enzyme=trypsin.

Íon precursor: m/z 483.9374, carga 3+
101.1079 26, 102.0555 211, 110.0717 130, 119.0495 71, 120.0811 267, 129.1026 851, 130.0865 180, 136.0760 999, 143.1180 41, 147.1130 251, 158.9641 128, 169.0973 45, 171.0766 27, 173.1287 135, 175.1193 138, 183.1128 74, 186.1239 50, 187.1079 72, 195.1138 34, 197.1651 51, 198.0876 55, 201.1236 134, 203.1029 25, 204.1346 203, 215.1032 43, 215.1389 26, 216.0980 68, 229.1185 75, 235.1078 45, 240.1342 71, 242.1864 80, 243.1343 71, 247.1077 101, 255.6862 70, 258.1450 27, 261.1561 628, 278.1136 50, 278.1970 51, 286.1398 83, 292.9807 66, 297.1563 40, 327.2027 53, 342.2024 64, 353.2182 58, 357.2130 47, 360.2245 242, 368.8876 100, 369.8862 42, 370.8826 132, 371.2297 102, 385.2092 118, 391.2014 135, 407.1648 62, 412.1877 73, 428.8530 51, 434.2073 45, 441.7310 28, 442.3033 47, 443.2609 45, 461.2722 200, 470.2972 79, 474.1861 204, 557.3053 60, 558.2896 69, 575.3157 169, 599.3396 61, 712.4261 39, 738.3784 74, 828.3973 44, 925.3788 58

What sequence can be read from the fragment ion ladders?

The precursor's neutral mass is 1448.790 Da, given m/z 483.9374 and charge 3+.

y series from the C-terminal end, starting value H2O + H+ (19.018):
y1 147.1130: +128.0952 = K
y2 204.1346: +57.0216 = G
y3 261.1561: +57.0215 = G
y4 360.2245: +99.0684 = V
y5 461.2722: +101.0477 = T
y6 575.3157: +114.0435 = N
y7 738.3784: +163.0627 = Y
The last y ion falls 711.42 short of MH+, which corresponds to an open gap

For the b series, read from the N-terminus and start from a proton (1.007):
b2 242.1864: +241.1791 = a gap consistent with K + L/I
b3 371.2297: +129.0433 = E
b4 470.2972: +99.0675 = V
b6 712.4261: +242.1289 = a gap consistent with E + L/I, or K + N

From these steps alone: <241.1791>EV<242.1289>YNTVGGK.

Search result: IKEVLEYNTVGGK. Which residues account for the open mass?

Gap 241.1791 -> IK (241.179)
Gap 242.1289 -> LE (242.127)
The peptide's calculated mass is 1448.787 Da.

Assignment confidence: high
Peaks accounted for: {"imm K": 101.1079, "imm E": 102.0555, "y1-H2O": 129.1026, "y1-NH3": 130.0865, "imm Y": 136.0760, "y1": 147.1130, "internal TV-CO": 173.1287, "internal TV-H2O": 183.1128, "y2-H2O": 186.1239, "y2-NH3": 187.1079, "internal NT-H2O": 198.0876, "internal TV": 201.1236, "y2": 204.1346, "internal LE-CO": 215.1389, "internal NT": 216.0980, "internal EV": 229.1185, "internal KE-H2O": 240.1342, "b2": 242.1864, "internal LE": 243.1343, "internal KE": 258.1450, "y3": 261.1561, "internal YN": 278.1136, "internal EVL": 342.2024, "b3-H2O": 353.2182, "internal KEV": 357.2130, "y4": 360.2245, "b3": 371.2297, "a4": 442.3033, "y5-H2O": 443.2609, "y5": 461.2722, "b4": 470.2972, "y6-H2O": 557.3053, "y6-NH3": 558.2896, "y6": 575.3157, "b6": 712.4261, "y7": 738.3784}